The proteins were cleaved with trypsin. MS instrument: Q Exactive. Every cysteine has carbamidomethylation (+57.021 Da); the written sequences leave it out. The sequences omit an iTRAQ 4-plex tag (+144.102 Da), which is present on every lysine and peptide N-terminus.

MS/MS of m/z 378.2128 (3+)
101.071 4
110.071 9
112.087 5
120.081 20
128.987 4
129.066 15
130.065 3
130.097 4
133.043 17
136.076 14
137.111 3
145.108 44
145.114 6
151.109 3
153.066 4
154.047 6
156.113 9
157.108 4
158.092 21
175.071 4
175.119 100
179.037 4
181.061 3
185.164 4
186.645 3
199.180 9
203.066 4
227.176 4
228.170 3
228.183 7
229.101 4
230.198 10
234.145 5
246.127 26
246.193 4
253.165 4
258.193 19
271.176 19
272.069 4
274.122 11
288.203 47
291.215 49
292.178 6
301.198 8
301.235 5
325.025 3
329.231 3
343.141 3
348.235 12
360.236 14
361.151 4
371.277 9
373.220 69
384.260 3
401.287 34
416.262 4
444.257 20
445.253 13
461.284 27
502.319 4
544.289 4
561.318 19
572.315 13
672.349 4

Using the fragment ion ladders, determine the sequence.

Since the precursor at m/z 378.2128 has charge 3+, its neutral mass is 1131.617 Da.

y ladder from the C-terminus, baseline water + proton = 19.018:
y1 175.119: +156.101 = R
y2 288.203: +113.084 = L/I
y3 401.287: +113.084 = L/I
y4 561.318: +160.031 = C(+57.02)
Step from the final y ion to the whole peptide (MH+): 571.31 = residues left unassigned

The b ladder begins at 1.007 (a proton) and is read from the N-terminus:
b1 258.193: +257.186 = L/I with the terminal +144.10
b2 373.220: +115.027 = D
b3 444.257: +71.037 = A
b4 572.315: +128.058 = Q

We match the spectrum to LDAQCLLR, calculated mass 1131.619 Da. Telling L from I takes more than these masses.

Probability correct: 99%
Peak labels: 175.119: y1; 288.203: y2; 401.287: y3; 561.318: y4; 258.193: b1; 373.220: b2; 444.257: b3; 572.315: b4; 157.108: y1-H2O; 158.092: y1-NH3; 271.176: y2-NH3; 384.260: y3-NH3; 544.289: y4-NH3; 672.349: y5-NH3; 230.198: a1; 416.262: a3; 199.180: int(LL-CO); 227.176: int(LL); 246.127: int(CL-CO); 274.122: int(CL); 101.071: imm(Q); 112.087: imm(R-NH3); 133.043: imm(C(cam)); 145.108: intact tag